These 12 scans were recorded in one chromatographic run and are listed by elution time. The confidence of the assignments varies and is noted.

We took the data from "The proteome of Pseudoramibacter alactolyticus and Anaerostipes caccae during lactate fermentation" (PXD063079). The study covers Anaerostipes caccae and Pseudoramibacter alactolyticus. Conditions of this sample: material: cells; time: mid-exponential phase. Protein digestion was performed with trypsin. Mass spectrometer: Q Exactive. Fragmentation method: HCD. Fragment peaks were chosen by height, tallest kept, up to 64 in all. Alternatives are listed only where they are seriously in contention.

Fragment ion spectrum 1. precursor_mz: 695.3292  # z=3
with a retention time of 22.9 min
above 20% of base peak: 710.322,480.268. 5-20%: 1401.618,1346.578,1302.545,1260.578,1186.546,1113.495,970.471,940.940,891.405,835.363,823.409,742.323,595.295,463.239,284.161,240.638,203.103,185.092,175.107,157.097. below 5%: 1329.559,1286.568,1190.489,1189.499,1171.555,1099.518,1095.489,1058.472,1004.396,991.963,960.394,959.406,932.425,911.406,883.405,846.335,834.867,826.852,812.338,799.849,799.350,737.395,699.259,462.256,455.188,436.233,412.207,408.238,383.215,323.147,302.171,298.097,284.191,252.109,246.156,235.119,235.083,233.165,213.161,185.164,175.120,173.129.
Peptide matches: {"TTVLANHC(+57.02)SEFIDDPHAR as its M+1 isotope": "99%"}
Formula: C88H135N27O30S | Calculated mass: 2081.9589 Da | Share of listed intensity explained: 84% | Backbone bonds with an ion: 16 of 17 | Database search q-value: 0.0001 | Species: Anaerostipes caccae
Peaks accounted for:
ion	m/z
y1	175.120
y2	246.156
y3	383.215
y4	480.268
y4^2	240.638
y5	595.295
y6	710.322
y7	823.409
y7^2	412.207
y8	970.471
y9	1099.518
y10	1186.546
y11	1346.578
y12^2	742.323
y13^2	799.350
y14^2	834.867
y15^2	891.405
y16^2	940.940
b2	203.103
b3	302.171
b7	737.395
b10	1113.495
b11	1260.578
y4-H2O	462.256
y4-NH3	463.239
y11-NH3	1329.559
y16-NH3^2	932.425
b2-H2O	185.092
b3-H2O	284.161
b10-H2O	1095.489
a2	175.107
VL-CO internal	185.164
VL internal	213.161
PH internal	235.119
NH internal	252.109
HC(+57.02) internal	298.097
ANH internal	323.147
LANH internal	436.233
y13^2+i	799.849
y14^2+i	835.363

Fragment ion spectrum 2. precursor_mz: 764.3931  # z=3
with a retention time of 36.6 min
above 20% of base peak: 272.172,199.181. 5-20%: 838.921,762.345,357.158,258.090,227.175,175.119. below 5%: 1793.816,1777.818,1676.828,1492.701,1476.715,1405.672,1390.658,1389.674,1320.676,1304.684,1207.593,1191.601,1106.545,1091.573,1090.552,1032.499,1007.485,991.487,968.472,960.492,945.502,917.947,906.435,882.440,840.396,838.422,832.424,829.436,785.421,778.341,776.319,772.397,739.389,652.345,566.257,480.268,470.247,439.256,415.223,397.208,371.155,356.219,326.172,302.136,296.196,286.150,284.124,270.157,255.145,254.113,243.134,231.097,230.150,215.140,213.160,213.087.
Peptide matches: {"LIETASPC(+57.02)VLTVTKP(+15.99)DYDPR": "30%", "LIETASP(+15.99)C(+57.02)VLTVTKPDYDPR": "5%"}
Peaks accounted for under the best match:
ion	m/z
y1	175.119
y2	272.172
y6	778.341
y7	906.435
y8	1007.485
y9	1106.545
y10	1207.593
y11	1320.676
y14	1676.828
y14^2	838.921
y15^2	882.440
y16^2	917.947
y17^2	968.472
b2	227.175
b3	356.219
y2-NH3	255.145
b4-H2O	439.256
a2	199.181
DP internal	213.087
VL internal	213.160
LT internal	215.140
TK internal	230.150
ET internal	231.097
IE internal	243.134
PC(+57.02) internal	258.090
ETA-H2O internal	284.124
ETA internal	302.136
PC(+57.02)V internal	357.158
PC(+57.02)VL internal	470.247

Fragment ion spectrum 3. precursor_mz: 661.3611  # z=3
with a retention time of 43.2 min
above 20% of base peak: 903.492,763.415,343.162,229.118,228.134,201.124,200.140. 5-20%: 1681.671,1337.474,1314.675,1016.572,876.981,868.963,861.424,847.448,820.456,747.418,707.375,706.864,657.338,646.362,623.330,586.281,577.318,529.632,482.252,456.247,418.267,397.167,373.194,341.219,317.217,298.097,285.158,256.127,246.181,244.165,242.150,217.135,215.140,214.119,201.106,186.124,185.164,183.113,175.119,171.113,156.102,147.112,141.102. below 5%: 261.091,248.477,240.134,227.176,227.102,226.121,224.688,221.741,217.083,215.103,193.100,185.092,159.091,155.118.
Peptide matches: {"DINIIVC(+57.02)HLGNGASVTAVK as its M+1 isotope": "99%"}
Formula: C85H145N25O27S | Calculated mass: 1980.0462 Da | Share of listed intensity explained: 63% | Backbone bonds with an ion: 12 of 18 | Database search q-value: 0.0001 | Species: Anaerostipes caccae
Peaks accounted for:
ion	m/z
y1	147.112
y2	246.181
y3	317.217
y4	418.267
y10	903.492
y11	1016.572
y12^2	577.318
y13^2	657.338
y14^2	706.864
y15^2	763.415
y17^2	876.981
b2	229.118
b3	343.162
b4	456.247
a2	201.124
LG internal	171.113
IN-CO internal	200.140
II internal	227.176
IN internal	228.134
LGN internal	285.158
C(+57.02)H internal	298.097
INI internal	341.219
IVC(+57.02) internal	373.194
VC(+57.02)H internal	397.167

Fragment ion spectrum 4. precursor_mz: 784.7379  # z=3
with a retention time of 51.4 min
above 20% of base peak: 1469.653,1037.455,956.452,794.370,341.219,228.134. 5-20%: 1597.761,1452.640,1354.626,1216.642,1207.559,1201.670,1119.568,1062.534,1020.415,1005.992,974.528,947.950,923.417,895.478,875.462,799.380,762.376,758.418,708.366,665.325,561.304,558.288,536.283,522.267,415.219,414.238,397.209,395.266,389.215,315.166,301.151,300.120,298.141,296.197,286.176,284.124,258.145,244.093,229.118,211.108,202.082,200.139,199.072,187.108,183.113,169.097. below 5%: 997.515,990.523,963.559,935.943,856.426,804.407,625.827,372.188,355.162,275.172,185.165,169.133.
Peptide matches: {"LNIVSNLKDFGINEEEFNQK as its M+1 isotope": "99%"}
Formula: C104H163N27O35 | Calculated mass: 2350.1805 Da | Share of listed intensity explained: 69% | Backbone bonds with an ion: 15 of 19 | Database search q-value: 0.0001 | Species: Anaerostipes caccae
Peaks accounted for:
ion	m/z
y2	275.172
y3	389.215
y4	536.283
y5	665.325
y6	794.370
y7	923.417
y8	1037.455
y10	1207.559
y11	1354.626
y12	1469.653
y13	1597.761
y13^2	799.380
y16^2	956.452
y17^2	1005.992
y18^2	1062.534
b2	228.134
b3	341.219
b11	1201.670
y2-NH3	258.145
y3-NH3	372.188
y12-NH3	1452.640
y16-NH3^2	947.950
b2-NH3	211.108
a2	200.139
VS-H2O internal	169.097
VS internal	187.108
SN internal	202.082
NE internal	244.093
VSN internal	301.151
SNL internal	315.166
NIVS internal	414.238

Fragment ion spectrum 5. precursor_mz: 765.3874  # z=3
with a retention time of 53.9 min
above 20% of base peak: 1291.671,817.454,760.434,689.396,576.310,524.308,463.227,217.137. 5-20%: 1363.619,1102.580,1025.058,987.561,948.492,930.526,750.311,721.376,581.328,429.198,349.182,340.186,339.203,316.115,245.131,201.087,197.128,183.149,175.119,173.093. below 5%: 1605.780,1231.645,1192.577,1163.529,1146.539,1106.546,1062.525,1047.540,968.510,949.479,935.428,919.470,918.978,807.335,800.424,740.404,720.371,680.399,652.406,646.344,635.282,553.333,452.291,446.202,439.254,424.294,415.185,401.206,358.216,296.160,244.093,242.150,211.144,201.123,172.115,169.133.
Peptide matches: {"AEDLKPFFNEDGLGAIINSSR as its M+1 isotope": "99%"}
Formula: C101H157N27O34 | Calculated mass: 2292.1386 Da | Share of listed intensity explained: 61% | Backbone bonds with an ion: 16 of 20 | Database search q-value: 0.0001 | Species: Anaerostipes caccae
Peaks accounted for:
ion	m/z
y1	175.119
y3	349.182
y4	463.227
y5	576.310
y6	689.396
y7	760.434
y8	817.454
y9	930.526
y10	987.561
y11	1102.580
y12	1231.645
b2	201.087
b3	316.115
b4	429.198
b7^2	401.206
b8	948.492
b9	1062.525
b12	1363.619
y4-NH3	446.202
y8-NH3	800.424
a2	173.093
LGA internal	242.150
NE internal	244.093
PF internal	245.131
EDGL internal	415.185
PFFNE internal	635.282
PFFNED internal	750.311

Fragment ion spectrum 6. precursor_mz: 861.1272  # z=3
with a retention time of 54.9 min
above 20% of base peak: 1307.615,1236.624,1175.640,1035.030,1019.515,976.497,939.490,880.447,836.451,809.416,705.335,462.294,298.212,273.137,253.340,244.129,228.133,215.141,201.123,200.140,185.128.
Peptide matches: {"ALILTGAGDKSFVAGADIAEMSTLTK as its M+1 isotope": "90%"}
Formula: C113H190N28O38S | Calculated mass: 2579.3517 Da | Share of listed intensity explained: 57% | Backbone bonds with an ion: 7 of 25 | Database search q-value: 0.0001 | Species: Anaerostipes caccae
Peaks accounted for:
ion	m/z
y4	462.294
y7	809.416
y8	880.447
y12	1236.624
y21^2	1035.030
b2	185.128
b3	298.212
y9-NH3	976.497
LT internal	215.141
VAG internal	228.133
DK internal	244.129

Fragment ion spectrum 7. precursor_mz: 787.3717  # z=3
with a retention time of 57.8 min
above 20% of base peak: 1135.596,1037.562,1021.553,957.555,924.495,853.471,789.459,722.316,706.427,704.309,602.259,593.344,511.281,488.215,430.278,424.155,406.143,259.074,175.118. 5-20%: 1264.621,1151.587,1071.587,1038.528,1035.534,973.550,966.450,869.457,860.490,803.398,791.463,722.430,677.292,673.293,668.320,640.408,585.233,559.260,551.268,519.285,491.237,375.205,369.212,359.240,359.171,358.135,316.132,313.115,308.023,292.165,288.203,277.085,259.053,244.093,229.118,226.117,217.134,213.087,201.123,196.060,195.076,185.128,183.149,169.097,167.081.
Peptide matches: {"EM(+15.99)FLNAPFNENPAM(+31.99)LYAAIR": "90%"}
Formula: C105H158N26O32S2 | Calculated mass: 2359.0977 Da | Share of listed intensity explained: 42% | Backbone bonds with an ion: 13 of 19 | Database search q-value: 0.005 | Species: Anaerostipes caccae
Peaks accounted for:
ion	m/z
y1	175.118
y2	288.203
y3	359.240
y4	430.278
y5	593.344
y6	706.427
y7	869.457
y9	1037.562
y9^2	519.285
y10	1151.587
b2	277.085
b3	424.155
b6	722.316
b8	966.450
b2-CH4SO	213.087
b2-H2O	259.074
b3-H2O	406.143
b6-H2O	704.309
NEN internal	358.135
PFN internal	359.171
FLN internal	375.205
PFNE internal	488.215
PFNEN internal	602.259

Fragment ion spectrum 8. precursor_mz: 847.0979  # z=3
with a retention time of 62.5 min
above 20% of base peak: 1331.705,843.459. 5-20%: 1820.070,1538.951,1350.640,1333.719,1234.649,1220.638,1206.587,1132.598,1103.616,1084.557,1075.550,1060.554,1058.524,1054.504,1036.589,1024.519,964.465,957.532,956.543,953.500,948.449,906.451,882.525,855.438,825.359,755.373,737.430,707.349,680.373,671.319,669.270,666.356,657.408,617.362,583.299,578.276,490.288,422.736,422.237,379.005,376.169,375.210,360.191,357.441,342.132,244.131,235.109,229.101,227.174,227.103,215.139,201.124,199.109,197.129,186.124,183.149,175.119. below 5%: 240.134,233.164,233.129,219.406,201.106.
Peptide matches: {"FKETGVENVAMPMFIPESLLER as its M+2 isotope": "90%"}
Formula: C114H181N27O34S2 | Calculated mass: 2536.2706 Da | Share of listed intensity explained: 39% | Backbone bonds with an ion: 8 of 21 | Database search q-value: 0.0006 | Species: Anaerostipes caccae
Peaks accounted for:
ion	m/z
y1	175.119
y5	617.362
y7	843.459
y7^2	422.237
y8	956.543
y9	1103.616
y10	1234.649
y11	1331.705
y11^2	666.356
b10	1075.550
b11	1206.587
b10-NH3	1058.524
PMF internal	376.169
y7^2+i	422.736

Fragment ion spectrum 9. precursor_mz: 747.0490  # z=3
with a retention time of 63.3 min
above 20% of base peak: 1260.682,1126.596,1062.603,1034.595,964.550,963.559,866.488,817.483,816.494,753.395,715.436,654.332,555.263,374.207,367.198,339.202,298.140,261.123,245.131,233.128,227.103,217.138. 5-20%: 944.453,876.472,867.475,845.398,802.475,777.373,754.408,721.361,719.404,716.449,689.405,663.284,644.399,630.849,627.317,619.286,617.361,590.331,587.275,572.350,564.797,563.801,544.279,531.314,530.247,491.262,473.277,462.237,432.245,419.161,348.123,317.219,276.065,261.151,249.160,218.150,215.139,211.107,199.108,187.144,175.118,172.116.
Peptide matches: {"MLSEMAISNPEAFTALVDVAK as its M+2 isotope": "98%"}
Formula: C98H161N23O32S2 | Calculated mass: 2236.1119 Da | Share of listed intensity explained: 27% | Backbone bonds with an ion: 11 of 20 | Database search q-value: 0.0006 | Species: Anaerostipes caccae
Peaks accounted for:
ion	m/z
y2	218.150
y3	317.219
y4	432.245
y5	531.314
y6	644.399
y7	715.436
y9	963.559
y10	1034.595
y12	1260.682
y12^2	630.849
b2	245.131
b6	663.284
y9-H2O^2	473.277
b8-H2O	845.398
a2	217.138
PEA internal	298.140
SEM internal	348.123
SEMA internal	419.161

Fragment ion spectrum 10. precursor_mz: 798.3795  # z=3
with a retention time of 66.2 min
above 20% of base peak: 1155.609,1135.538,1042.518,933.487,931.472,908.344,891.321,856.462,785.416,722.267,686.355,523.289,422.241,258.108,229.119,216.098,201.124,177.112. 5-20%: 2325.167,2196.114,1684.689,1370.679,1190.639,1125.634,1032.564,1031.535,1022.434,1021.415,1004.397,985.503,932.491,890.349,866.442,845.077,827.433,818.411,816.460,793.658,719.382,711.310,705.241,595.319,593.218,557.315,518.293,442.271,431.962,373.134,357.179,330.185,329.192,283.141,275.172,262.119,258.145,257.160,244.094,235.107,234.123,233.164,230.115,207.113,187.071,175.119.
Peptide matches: {"YADNEEWLSQIGEAVYTFQK as its M+2 isotope": "99%"}
Formula: C109H155N25O36 | Calculated mass: 2390.1067 Da | Share of listed intensity explained: 58% | Backbone bonds with an ion: 14 of 19 | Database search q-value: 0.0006 | Species: Anaerostipes caccae
Peaks accounted for:
ion	m/z
y2	275.172
y3	422.241
y4	523.289
y5	686.355
y6	785.416
y7	856.462
y8	985.503
y9	1042.518
y10	1155.609
y12	1370.679
b2	235.107
b5	593.218
b6	722.267
b7	908.344
b8	1021.415
y2-H2O	257.160
y2-NH3	258.145
b6-NH3	705.241
b7-H2O	890.349
b7-NH3	891.321
b8-NH3	1004.397
a2	207.113
AD internal	187.071
LS internal	201.124
SQ internal	216.098
NE internal	244.094
GEA internal	258.108
GEAV internal	357.179
NEE internal	373.134

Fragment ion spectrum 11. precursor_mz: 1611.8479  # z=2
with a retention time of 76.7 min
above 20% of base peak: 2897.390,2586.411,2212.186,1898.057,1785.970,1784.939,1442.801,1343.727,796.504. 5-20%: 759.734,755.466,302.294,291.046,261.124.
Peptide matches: {"IVYTC(+57.02)PLYGGTVLQDVVMETSVPQIAVLR as its M+1 isotope": "60%"}
Peaks accounted for:
ion	m/z
y7	796.504
y12	1343.727
y13	1442.801
y16	1784.939
y17	1898.057
y21	2212.186

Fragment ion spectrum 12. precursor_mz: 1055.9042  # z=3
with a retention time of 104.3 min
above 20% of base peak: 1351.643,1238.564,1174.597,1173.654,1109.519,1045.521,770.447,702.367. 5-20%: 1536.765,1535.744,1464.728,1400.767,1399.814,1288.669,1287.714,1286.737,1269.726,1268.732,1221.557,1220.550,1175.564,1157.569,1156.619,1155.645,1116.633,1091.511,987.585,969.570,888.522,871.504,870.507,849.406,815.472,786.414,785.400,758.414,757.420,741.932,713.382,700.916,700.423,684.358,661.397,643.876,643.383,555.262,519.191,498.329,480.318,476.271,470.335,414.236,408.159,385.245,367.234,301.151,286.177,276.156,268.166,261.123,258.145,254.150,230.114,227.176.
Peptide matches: {"LATVLYNLVEGILTGAALLEPYM(+15.99)PETVEK as its M+2 isotope": "98%"}
Formula: C145H235N31O45S | Calculated mass: 3162.6774 Da | Share of listed intensity explained: 77% | Backbone bonds with an ion: 18 of 28 | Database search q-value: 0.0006 | Species: Anaerostipes caccae
Peaks accounted for:
ion	m/z
y2	276.156
y4	476.271
y6	702.367
y7	849.406
y9	1109.519
y9^2	555.262
y10	1238.564
y11	1351.643
y12	1464.728
b3	286.177
b4	385.245
b5	498.329
b6	661.397
b8	888.522
b9	987.585
b10	1116.633
b11	1173.654
b12	1286.737
b13	1399.814
y2-H2O	258.145
y6-H2O	684.358
y7-CH4SO	785.400
y9-CH4SO	1045.521
y9-H2O	1091.511
y10-H2O	1220.550
b3-H2O	268.166
b4-H2O	367.234
b5-H2O	480.318
b6-H2O	643.383
b7-H2O	757.420
b7-NH3	758.414
b8-H2O	870.507
b9-H2O	969.570
b11-H2O	1155.645
b11-NH3	1156.619
b12-H2O	1268.732
a5	470.335
IL internal	227.176
TGA internal	230.114
PY internal	261.123
TGAA internal	301.151
PYM(+15.99) internal	408.159
b8-H2O+i	871.504
y10-H2O+i	1221.557
b12-H2O+i	1269.726